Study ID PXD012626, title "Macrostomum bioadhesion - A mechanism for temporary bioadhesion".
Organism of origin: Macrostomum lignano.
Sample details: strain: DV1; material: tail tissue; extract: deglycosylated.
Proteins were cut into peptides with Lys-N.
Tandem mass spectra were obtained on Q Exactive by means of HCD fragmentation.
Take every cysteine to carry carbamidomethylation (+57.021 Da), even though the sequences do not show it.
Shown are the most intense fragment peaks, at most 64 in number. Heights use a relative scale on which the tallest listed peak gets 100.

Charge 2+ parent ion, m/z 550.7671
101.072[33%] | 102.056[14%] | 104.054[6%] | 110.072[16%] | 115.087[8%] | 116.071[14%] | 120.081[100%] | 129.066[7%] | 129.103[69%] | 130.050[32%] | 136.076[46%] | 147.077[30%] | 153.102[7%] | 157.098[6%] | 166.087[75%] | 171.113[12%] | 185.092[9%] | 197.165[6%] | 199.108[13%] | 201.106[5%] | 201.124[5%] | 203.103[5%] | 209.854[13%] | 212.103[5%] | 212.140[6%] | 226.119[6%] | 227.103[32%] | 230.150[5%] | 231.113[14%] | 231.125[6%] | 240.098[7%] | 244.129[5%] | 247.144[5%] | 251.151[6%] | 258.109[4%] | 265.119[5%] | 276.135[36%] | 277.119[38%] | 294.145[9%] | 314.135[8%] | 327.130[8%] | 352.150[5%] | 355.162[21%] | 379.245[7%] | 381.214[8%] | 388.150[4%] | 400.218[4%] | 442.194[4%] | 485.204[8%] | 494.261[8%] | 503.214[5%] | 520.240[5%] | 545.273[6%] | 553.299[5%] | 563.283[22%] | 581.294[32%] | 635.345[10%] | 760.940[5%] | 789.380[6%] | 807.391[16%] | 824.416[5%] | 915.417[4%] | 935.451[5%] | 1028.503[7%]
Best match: KTTYSPEQF, probability 0.99
Calculated mass: 1099.5186 Da | Explained intensity: 63% | Bonds covered: 5 of 8 | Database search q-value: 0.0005 | Specificity: one end was not made by the enzyme
Identified fragments: Imm-Q = 101.072, Imm-E = 102.056, Imm-F = 120.081, Imm-Y = 136.076, internal-SP-CO = 157.098, y1 = 166.087, internal-SP = 185.092, internal-PE-CO = 199.108, internal-TT = 203.103, b2-H2O = 212.140, internal-PE = 227.103, b2 = 230.150, internal-EQ-H2O = 240.098, internal-EQ = 258.109, internal-TY = 265.119, y2-H2O = 276.135, y2-NH3 = 277.119, y2 = 294.145, internal-SPE = 314.135, internal-TYS = 352.150, internal-PEQ = 355.162, internal-SPEQ = 442.194, b4 = 494.261, y4-NH3 = 503.214, y4 = 520.240, a5 = 553.299, b5-H2O = 563.283, b5 = 581.294, b7-H2O = 789.380, b7 = 807.391, b8 = 935.451